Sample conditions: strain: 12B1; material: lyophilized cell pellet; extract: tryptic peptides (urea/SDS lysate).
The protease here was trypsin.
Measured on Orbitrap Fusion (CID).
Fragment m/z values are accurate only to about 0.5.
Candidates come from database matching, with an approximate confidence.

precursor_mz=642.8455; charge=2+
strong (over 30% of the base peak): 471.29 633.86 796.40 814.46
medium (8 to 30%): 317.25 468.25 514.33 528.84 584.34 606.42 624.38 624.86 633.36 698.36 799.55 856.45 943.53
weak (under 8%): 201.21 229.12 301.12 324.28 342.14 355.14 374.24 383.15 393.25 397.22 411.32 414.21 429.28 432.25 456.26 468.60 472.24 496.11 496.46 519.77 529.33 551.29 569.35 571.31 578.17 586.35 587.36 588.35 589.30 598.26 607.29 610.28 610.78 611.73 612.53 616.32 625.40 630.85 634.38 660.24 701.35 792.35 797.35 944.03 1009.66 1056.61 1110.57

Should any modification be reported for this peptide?
No, nothing to report.

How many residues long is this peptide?
Length: 12 residues.

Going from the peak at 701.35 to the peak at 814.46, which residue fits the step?
Peak-to-peak difference 113.11; matches leucine or isoleucine (L/I), residue mass 113.08.

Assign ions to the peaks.
374.24 = y3 +AQR; 471.29 = y4 +P; 584.34 = y5 +L; 698.36 = y6 +N; 799.55 = y7 +T; 856.45 = y8 +G; 943.53 = y9 +S; 1056.61 = y10 +L; 528.84 = y10 2+; 229.12 = b2 +EV; 342.14 = b3 +L; 429.28 = b4 +S; 587.36 = b6 +GT; 701.35 = b7 +N; 814.46 = b8 +L; 1110.57 = b11 +PAQ; 324.28 = b3-H2O; 411.32 = b4-H2O; 468.25 = b5-H2O; 569.35 = b6-H2O; 796.40 = b8-H2O; 201.21 = a2; 633.86 = parent-H2O 2+

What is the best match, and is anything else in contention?
1) EVLSGTNLPAQR	secure

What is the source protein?
RGS domain-containing protein (AB1Y20_018271, A0AB34JPF9), residues 167 to 178.

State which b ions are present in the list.
b2, b3, b4, b6, b7, b8 and b11.

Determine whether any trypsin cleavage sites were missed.
No, none.

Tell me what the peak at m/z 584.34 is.
The peak at m/z 584.34 is the ion y5, which here means the last 5 residues (LPAQR), charge 1+.